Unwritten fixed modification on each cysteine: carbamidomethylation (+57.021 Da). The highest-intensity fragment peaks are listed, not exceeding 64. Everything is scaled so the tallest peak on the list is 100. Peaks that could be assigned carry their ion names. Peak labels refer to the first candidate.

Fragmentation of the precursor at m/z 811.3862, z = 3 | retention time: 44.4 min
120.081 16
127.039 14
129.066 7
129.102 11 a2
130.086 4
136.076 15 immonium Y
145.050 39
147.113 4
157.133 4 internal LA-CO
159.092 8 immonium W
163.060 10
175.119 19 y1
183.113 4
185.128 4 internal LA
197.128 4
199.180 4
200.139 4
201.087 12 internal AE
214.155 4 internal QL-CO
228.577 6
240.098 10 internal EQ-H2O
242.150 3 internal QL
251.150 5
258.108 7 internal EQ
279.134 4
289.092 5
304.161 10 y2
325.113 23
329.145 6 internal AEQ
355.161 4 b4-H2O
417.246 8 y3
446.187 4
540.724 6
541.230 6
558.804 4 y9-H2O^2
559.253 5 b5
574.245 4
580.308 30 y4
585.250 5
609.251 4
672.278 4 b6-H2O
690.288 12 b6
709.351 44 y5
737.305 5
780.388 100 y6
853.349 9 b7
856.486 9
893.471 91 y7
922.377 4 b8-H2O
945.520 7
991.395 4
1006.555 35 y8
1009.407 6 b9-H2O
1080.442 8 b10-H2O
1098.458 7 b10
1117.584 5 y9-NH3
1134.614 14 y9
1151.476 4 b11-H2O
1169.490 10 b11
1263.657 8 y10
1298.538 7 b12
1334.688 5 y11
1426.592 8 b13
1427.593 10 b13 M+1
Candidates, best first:
* VGSEWMYSSAAEQLLAEYLER [99%]
PTMs: none | Formula: C108H162N26O36S | Theoretical neutral mass: 2431.1366 Da | Share of listed intensity explained: 73% | Bond coverage: 14 of 20 | From protein: 5'-3' exoribonuclease 1 (XRN1, Q8IZH2) | Organism: Homo sapiens | Observed mass: 2431.137 Da | Residues whose order the peaks leave open: V1-W5, S8-A10

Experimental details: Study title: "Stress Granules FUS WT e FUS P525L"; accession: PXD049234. Origin (species): Homo sapiens. Sample conditions: material: stress granule immunoprecipitate; genotype: FUS wild type; treatment: anti-GFP pull-down (GFP-G3BP1); stress: sodium arsenite 0.5 mM. Digestion enzyme: trypsin. Measured on Orbitrap Exploris 480 (HCD).